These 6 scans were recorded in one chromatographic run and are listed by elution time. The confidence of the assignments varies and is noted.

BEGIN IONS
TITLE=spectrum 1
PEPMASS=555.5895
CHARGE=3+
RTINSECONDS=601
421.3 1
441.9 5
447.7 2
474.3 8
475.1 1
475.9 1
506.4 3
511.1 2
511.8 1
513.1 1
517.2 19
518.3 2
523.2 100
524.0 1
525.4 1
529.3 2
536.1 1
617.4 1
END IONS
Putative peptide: [Acetyl]-SDKRQS[Phospho]SHVQSQR
Confidence: low, 50%
Other contenders: [Acetyl]-S[Phospho]DKRQSSHVQSQR (very low, 20%); [Acetyl]-SDKRQSS[Phospho]HVQSQR (very low, 15%)
The doubt is over which residue is modified.
Protein match: Stomatin (Stom, P54116); Neutral mass: 1663.747 Da
Fragment matches, assuming the first:
- 474.3: y11^3
- 441.9: y11-H3PO4^3
- 523.2: p-H3PO4^3

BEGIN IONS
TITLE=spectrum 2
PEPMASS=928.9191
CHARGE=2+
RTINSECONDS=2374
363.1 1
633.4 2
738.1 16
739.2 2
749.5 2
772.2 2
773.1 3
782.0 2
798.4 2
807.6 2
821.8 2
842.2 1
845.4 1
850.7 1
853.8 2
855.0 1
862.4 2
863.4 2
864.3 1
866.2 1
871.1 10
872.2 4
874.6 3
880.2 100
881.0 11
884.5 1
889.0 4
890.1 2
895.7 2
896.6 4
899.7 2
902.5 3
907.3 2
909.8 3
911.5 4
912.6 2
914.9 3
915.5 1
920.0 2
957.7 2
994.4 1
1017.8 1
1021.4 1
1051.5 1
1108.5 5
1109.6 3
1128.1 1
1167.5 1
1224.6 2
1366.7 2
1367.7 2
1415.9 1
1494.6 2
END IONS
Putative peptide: SQS[Phospho]PLRGGMTEAAQTDK
Confidence: fairly high, 95%
Other contenders: S[Phospho]QSPLRGGMTEAAQTDK (very low, 5%)
The doubt is over which residue is modified.
Chemical formula: C71H122N23O31PS; Error: +5.4 ppm; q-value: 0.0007; Protein match: BAG family molecular chaperone regulator 3 (Bag3, Q9JLV1); Neutral mass: 1855.824 Da
Fragment matches, assuming the first:
- 1108.5: y11
- 738.1: y14^2
- 1224.6: b11
- 1494.6: b14
- 896.6: b9-H3PO4
- 880.2: p-H3PO4^2
- 920.0: p-H2O^2
- 1109.6: y11 13C

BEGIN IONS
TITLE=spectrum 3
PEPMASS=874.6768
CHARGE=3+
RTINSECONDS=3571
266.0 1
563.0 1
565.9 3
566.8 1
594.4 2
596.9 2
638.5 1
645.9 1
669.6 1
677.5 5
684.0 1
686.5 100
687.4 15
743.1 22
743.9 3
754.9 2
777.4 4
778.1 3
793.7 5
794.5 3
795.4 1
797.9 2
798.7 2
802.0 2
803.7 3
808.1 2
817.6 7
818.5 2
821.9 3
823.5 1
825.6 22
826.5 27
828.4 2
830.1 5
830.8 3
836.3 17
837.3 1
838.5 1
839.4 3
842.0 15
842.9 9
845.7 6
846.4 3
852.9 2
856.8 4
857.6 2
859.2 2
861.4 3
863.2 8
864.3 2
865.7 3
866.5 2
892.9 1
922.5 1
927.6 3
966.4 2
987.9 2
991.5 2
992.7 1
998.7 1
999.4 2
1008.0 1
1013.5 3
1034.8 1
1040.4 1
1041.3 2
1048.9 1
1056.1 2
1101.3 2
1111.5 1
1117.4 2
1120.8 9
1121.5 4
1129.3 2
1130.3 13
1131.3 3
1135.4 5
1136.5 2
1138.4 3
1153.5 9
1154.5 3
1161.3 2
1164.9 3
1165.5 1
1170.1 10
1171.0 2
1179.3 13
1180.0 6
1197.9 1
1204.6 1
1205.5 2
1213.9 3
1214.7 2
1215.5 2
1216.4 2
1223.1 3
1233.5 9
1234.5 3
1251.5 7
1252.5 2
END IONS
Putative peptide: TLS[Phospho]QSS[Phospho]ESGTLPSGPPGHTM[Oxidation]EVSC[Carbamidomethyl]
Confidence: very low, 20%
Other contenders: TLSQS[Phospho]S[Phospho]ESGTLPSGPPGHTM[Oxidation]EVSC[Carbamidomethyl] (very low, 15%); TLS[Phospho]QS[Phospho]SESGTLPSGPPGHTM[Oxidation]EVSC[Carbamidomethyl] (very low, 10%); TLSQS[Phospho]SES[Phospho]GTLPSGPPGHTM[Oxidation]EVSC[Carbamidomethyl] (very low, 10%); none of these (low, 45%)
The doubt is over which residue is modified.
Neutral mass: 2621.009 Da
Fragment matches, assuming the first:
- 1130.3: y10
- 594.4: y11^2
- 686.5: y13^2
- 743.1: y14^2
- 821.9: y16^2
- 1013.5: y19^2
- 1138.4: b10
- 1251.5: b11
- 1179.3: b22^2
- 861.4: y7-H2O
- 1153.5: b11-H3PO4
- 1233.5: b11-H2O
- 1170.1: b22-H2O^2
- 1120.8: y21^2 or b21-H2O^2
- 842.0: p-H3PO4^3
- 1131.3: y10 13C
- 1154.5: b11-H3PO4 13C
- 1252.5: b11 13C

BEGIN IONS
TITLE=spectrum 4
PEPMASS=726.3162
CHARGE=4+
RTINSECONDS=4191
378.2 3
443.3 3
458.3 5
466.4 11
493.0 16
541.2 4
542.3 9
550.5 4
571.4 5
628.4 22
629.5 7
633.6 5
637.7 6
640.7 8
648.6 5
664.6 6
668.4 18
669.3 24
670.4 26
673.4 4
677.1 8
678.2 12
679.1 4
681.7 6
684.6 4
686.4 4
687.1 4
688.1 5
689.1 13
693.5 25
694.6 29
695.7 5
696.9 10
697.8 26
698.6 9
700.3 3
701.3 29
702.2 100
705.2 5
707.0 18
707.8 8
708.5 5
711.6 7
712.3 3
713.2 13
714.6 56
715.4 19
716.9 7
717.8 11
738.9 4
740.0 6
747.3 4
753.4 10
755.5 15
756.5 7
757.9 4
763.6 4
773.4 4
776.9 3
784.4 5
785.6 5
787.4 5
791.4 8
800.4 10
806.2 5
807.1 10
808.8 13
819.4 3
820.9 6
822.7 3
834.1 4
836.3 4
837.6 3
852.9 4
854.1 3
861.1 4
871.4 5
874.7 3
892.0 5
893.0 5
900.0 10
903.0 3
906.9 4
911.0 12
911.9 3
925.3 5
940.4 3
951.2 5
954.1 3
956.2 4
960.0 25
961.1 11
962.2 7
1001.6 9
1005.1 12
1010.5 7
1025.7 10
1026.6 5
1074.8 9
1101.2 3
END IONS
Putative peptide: DDDSDVHSPRYSFS[Phospho]DDTKSPLSVPR
Confidence: very low, 30%
Other contenders: DDDSDVHS[Phospho]PRYSFSDDTKSPLSVPR (very low, 25%); DDDSDVHSPRYS[Phospho]FSDDTKSPLSVPR (very low, 20%); DDDS[Phospho]DVHSPRYSFSDDTKSPLSVPR (very low, 15%); none of these (very low, 10%)
The doubt is over which residue is modified.
Protein match: Sorbin and SH3 domain-containing protein 1 (Sorbs1, Q62417); Neutral mass: 2901.236 Da
Fragment matches, assuming the first:
- 458.3: y4
- 571.4: y5
- 668.4: y6
- 755.5: y7
- 493.0: y9^2
- 808.8: y14^2
- 678.2: y17^3
- 871.4: b8
- 960.0: b16^2
- 1074.8: b18^2
- 911.0: b16-H3PO4^2
- 1025.7: b18-H3PO4^2
- 702.2: p-H3PO4^4
- 756.5: y7 13C

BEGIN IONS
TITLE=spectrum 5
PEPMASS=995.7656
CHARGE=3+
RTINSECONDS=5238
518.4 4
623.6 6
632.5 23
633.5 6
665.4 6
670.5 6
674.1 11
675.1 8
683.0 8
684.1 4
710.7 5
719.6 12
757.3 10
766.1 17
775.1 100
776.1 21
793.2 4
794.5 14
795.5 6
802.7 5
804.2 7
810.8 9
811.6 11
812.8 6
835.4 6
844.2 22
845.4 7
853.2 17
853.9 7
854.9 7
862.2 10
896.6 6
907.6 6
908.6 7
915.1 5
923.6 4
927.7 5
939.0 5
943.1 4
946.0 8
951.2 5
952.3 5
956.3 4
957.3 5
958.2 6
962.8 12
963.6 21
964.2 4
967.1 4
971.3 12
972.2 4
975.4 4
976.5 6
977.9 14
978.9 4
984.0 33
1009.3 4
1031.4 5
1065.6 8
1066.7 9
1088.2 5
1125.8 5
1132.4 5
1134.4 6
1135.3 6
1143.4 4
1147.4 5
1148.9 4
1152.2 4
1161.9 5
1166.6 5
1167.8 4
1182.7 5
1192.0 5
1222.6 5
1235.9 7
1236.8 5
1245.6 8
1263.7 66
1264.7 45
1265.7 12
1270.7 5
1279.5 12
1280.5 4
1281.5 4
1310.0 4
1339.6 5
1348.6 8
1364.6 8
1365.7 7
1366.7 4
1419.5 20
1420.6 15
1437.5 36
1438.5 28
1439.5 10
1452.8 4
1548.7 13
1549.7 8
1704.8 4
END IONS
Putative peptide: SNS[Phospho]FSDEREFSAPSTPTGTLEFAGGDAK
Confidence: low, 55%
Other contenders: S[Phospho]NSFSDEREFSAPSTPTGTLEFAGGDAK (very low, 25%); SNSFS[Phospho]DEREFSAPSTPTGTLEFAGGDAK (very low, 15%)
The doubt is over which residue is modified.
Protein match: AHNAK nucleoprotein (Ahnak, E9Q616); Neutral mass: 2984.275 Da
Fragment matches, assuming the first:
- 518.4: y6
- 665.4: y7
- 794.5: y8
- 907.6: y9
- 1065.6: y11
- 1166.6: y12
- 1263.7: y13
- 632.5: y13^2
- 1364.6: y14
- 683.0: y14^2
- 1548.7: y16
- 775.1: y16^2
- 810.8: y17^2
- 1132.4: b9
- 1279.5: b10
- 1437.5: b12
- 719.6: b12^2
- 811.6: b14^2
- 862.2: b15^2
- 1245.6: y13-H2O
- 674.1: y14-H2O^2
- 766.1: y16-H2O^2
- 1348.6: b11-H2O
- 1339.6: b12-H3PO4
- 1419.5: b12-H2O
- 670.5: b12-H3PO4^2
- 963.6: p-H3PO4^3
- 795.5: y8 13C
- 1264.7: y13 13C
- 1280.5: b10 13C
- 1365.7: y14 13C
- 1438.5: b12 13C
- 1549.7: y16 13C

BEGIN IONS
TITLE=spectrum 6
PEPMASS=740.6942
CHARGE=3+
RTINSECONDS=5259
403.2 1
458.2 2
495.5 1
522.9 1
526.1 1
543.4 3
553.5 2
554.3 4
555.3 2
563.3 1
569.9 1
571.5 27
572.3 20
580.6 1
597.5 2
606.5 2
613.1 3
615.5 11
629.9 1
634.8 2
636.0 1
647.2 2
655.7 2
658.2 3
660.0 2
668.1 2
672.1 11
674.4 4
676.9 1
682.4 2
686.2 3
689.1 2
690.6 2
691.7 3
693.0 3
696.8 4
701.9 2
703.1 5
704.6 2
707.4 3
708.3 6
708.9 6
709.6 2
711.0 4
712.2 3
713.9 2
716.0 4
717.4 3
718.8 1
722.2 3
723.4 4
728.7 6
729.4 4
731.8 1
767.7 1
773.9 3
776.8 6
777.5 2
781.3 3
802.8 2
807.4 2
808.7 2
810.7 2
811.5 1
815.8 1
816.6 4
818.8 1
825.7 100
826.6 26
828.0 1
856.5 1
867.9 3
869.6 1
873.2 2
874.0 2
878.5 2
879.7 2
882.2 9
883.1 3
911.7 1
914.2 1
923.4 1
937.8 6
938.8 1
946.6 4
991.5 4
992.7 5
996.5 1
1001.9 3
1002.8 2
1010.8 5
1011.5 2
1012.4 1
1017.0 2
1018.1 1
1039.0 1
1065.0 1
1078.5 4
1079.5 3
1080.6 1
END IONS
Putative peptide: AEEQLPPLLSPPS[Phospho]PSTPHSR
Confidence: low, 45%
Other contenders: AEEQLPPLLS[Phospho]PPSPSTPHSR (very low, 30%); AEEQLPPLLSPPSPST[Phospho]PHSR (very low, 10%); AEEQLPPLLSPPSPS[Phospho]TPHSR (very low, 5%)
The doubt is over which residue is modified.
Neutral mass: 2219.061 Da
Fragment matches, assuming the first:
- 781.3: y7
- 615.5: y11^2
- 672.1: y12^2
- 825.7: y15^2
- 882.2: y16^2
- 991.5: b9
- 1078.5: b10
- 571.5: y10^2 or b5
- 1079.5: b10 13C

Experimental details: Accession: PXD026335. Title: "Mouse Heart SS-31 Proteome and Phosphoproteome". Sample from Mus musculus. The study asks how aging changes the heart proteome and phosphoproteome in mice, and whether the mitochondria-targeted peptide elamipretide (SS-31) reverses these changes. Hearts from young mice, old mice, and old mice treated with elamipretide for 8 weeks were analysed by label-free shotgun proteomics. Experimental condition: material: heart; extract: phosphopeptide enrichment (Fe-IMAC); method: LTQ Orbitrap Velos, CID ion trap MS/MS. Proteins were cut into peptides with trypsin. Fragmentation used: CID. Fragments were measured at unit resolution, so match them within 0.5 m/z.